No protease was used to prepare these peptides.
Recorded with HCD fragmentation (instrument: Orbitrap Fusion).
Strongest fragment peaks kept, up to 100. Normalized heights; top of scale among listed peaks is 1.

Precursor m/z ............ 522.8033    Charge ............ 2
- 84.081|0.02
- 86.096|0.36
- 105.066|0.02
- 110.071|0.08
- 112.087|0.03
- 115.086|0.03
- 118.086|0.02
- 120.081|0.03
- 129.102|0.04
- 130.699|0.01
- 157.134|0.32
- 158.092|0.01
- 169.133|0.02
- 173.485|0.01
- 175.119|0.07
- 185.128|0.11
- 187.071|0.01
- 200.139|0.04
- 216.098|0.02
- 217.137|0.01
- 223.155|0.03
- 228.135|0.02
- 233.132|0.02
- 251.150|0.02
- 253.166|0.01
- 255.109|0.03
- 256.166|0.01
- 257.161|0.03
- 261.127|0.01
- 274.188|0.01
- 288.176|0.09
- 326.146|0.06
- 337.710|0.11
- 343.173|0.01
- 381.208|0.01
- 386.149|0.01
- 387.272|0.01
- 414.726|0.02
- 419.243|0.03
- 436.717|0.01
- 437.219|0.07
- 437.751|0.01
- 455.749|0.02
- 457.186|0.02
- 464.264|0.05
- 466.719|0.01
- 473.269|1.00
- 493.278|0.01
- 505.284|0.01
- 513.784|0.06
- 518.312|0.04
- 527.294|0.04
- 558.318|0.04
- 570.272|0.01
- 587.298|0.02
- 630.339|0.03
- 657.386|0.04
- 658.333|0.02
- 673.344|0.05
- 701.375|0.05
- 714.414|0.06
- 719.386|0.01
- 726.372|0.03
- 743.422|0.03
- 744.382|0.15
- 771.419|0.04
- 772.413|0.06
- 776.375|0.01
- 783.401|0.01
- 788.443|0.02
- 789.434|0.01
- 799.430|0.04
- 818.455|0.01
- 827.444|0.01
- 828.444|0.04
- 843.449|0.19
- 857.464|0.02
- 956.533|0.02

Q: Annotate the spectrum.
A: 118.086 is y(1) +V; 274.188 is y(2) +R; 387.272 is y(3) +L; 518.312 is y(4) +M; 337.710 is y(5)^2 +R; 789.434 is y(6) +D; 185.128 is b(2) +AL; 256.166 is b(3) +A; 527.294 is b(5) +DR; 658.333 is b(6) +M; 771.419 is b(7) +L; 464.264 is b(8)^2 +R; 257.161 is y(2)-NH3; 657.386 is y(5)-NH3; 772.413 is y(6)-NH3; 843.449 is y(7)-NH3; 956.533 is y(8)-NH3; 455.749 is b(8)-NH3^2; 157.134 is a(2); 630.339 is a(6); 743.422 is a(7); 343.173 is int ADR; 86.096 is imm(L/I); 112.087 is imm(R-NH3)

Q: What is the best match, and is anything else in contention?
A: ALADRMLRV [0.99]

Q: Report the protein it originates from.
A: Cyclin-O (CCNO, P22674), residues 289 to 297.

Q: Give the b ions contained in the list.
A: b2, b3, b5, b6, b7 and b8.

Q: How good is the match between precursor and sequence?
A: A theoretical m/z of 522.8028 puts the error at +1.0 ppm.